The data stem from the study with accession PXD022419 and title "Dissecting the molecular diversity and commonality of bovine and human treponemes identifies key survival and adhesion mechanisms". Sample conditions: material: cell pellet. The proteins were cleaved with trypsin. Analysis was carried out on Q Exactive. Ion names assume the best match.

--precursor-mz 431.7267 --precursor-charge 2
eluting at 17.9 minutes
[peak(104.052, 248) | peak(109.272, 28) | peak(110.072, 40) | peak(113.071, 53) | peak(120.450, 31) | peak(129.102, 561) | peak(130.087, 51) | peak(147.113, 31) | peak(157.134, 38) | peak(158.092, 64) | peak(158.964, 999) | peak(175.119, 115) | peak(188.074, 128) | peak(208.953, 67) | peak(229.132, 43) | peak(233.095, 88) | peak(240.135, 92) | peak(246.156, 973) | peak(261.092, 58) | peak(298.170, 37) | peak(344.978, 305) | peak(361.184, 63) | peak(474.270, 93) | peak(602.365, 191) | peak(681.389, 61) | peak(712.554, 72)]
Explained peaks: 246.156 is y2; 104.052 is imm(M); 602.365 is y5; 175.119 is y1; 474.270 is y4; 233.095 is a2; 158.092 is y1-NH3; 361.184 is y3; 261.092 is b2; 229.132 is y2-NH3
Sequence: MEKIDAR [99%]
Mass error: +1.2 ppm | Matched intensity: 43% | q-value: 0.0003 | Protein match: Selenium metabolism protein YedF (yedF, A0A0B7GUF4) | Position in protein: 1-7 | Precursor neutral mass: 861.439 Da | Residues whose order the peaks leave open: M1-E2